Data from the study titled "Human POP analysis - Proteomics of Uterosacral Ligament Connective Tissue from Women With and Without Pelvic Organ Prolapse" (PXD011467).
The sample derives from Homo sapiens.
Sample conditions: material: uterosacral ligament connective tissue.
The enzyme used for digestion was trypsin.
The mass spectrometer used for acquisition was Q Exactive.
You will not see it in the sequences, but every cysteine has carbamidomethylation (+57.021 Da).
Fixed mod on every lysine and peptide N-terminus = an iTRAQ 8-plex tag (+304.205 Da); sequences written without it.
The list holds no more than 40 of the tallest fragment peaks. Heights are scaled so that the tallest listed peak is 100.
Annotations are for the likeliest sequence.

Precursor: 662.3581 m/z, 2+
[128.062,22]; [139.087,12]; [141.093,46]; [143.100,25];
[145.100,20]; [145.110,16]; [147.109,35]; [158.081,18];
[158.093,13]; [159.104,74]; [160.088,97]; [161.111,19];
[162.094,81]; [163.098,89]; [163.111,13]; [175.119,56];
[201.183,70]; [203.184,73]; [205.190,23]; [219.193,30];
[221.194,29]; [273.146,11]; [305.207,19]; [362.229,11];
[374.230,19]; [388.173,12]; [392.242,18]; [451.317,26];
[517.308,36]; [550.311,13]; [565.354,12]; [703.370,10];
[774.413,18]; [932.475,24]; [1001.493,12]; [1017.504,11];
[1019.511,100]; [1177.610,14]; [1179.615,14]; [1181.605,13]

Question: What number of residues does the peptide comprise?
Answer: Its length is 11 residues.

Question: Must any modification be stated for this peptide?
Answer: None.

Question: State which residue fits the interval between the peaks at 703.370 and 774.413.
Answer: Gap: 71.043 | Match: alanine (A) | Residue mass: 71.037

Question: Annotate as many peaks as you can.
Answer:
| m/z | ion |
|---|---|
| 175.119 | y1 |
| 517.308 | y5 |
| 703.370 | y7 |
| 774.413 | y8 |
| 932.475 | y10 |
| 392.242 | b1 |
| 550.311 | b3 |
| 158.093 | y1-NH3 |

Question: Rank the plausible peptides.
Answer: SSAAGEGTLAR
Confidence in the match: near certain

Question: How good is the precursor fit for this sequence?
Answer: The theoretical m/z is 662.3621, which gives an error of -6.1 ppm.

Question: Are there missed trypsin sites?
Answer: Zero.